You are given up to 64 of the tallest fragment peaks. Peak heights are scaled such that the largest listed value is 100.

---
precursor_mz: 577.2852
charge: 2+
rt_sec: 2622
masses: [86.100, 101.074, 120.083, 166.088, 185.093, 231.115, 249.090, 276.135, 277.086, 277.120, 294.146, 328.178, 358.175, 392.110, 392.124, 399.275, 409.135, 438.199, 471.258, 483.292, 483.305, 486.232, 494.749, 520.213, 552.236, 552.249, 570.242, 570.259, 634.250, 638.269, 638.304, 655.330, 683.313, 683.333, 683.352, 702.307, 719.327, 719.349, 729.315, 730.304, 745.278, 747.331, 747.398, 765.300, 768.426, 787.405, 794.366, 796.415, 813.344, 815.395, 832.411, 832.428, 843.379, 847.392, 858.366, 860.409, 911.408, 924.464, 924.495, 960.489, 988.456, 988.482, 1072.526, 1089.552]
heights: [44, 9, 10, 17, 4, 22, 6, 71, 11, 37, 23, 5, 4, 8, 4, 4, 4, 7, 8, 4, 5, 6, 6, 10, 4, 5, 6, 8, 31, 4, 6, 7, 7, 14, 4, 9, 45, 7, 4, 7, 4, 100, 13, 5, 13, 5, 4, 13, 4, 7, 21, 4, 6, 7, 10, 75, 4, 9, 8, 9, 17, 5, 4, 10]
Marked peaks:
- immonium F, 120.083
- y1, 166.088
- a2, 249.090
- y2-H2O, 276.135
- b2, 277.086
- y2-NH3, 277.120
- y2, 294.146
- int. DKN, 358.175
- b3, 392.110
- int. DKNI, 471.258
- b8-NH3(2+), 486.232
- b8(2+), 494.749
- b4, 520.213
- b5, 634.250
- b6-H2O, 729.315
- b6-NH3, 730.304
- b6, 747.331
- a7, 832.428
- b7-NH3, 843.379
- b7, 860.409
- a8, 960.489
- b8, 988.482
Ranked matches:
  M[+15.9949]EDKNIIQF	near certain, 99%
Mods: oxidation on M1; Molecular formula: C50H80N12O17S; Precursor error: +6.4 ppm; Matched intensity: 54%; Bonds covered: 7 of 8; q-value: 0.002; Species: Homo sapiens

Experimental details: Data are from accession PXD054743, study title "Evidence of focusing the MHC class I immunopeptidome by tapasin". The material is from Homo sapiens. Sample conditions: strain: LCL 721.220; material: B-lymphoblast cell line; genotype: HLA-B*44:05 with tapasin; extract: MHC class I immunoaffinity purified peptides, acid eluted; fraction: 1. No protease digestion was performed before the peptides were measured. Source instrument: TripleTOF 5600.